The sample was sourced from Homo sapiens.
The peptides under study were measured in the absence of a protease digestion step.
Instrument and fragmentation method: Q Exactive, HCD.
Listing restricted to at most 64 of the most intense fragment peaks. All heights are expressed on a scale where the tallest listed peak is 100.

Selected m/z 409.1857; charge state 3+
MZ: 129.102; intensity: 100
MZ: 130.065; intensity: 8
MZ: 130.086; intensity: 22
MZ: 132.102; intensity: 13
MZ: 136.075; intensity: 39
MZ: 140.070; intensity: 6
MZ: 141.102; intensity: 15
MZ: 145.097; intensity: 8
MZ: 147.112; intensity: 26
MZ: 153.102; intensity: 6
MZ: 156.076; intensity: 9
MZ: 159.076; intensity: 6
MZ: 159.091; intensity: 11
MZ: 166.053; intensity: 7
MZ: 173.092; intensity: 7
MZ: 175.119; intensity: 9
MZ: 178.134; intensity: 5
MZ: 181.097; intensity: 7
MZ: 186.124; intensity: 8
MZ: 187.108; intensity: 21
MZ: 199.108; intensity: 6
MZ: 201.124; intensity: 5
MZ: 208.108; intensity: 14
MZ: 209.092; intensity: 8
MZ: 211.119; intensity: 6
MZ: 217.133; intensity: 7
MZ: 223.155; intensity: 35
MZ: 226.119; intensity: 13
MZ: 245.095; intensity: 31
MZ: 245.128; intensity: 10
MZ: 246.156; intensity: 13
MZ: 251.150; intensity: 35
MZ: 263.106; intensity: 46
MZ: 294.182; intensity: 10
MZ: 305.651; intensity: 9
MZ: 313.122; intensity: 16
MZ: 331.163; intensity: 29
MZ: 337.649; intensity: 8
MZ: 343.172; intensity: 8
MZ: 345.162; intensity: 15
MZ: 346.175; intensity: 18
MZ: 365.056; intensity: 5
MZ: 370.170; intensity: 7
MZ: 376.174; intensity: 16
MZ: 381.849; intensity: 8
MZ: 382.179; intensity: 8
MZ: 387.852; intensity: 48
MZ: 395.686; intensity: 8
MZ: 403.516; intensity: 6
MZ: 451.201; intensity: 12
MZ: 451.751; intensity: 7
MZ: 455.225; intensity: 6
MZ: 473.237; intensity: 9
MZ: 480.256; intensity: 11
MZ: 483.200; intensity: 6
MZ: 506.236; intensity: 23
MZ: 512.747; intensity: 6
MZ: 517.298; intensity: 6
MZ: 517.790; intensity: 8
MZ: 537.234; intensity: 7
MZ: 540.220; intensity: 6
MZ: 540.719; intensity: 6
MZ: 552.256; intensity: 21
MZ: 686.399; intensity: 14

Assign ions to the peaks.
y1 (147.11), y4 (537.23), y5^2 (337.65), b2 (251.15), b4 (552.26), b5^2 (345.16), b7^2 (483.20), b8^2 (540.22), y1-H2O (129.10), y1-NH3 (130.09), y4-CH4SO (473.24), y5-CH4SO^2 (305.65), a2 (223.16), precursor-CH4SO^3 (387.85), imm(W) (159.09), b8^2 iso1 (540.72)

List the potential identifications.
- HLWDHEM[Oxidation]NK, almost certain

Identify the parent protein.
Exostosin-2 (EXT2, Q93063), residues 571 to 579.

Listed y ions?
y1, y4 and y5.

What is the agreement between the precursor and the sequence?
Calc. m/z 409.1855, error +0.6 ppm.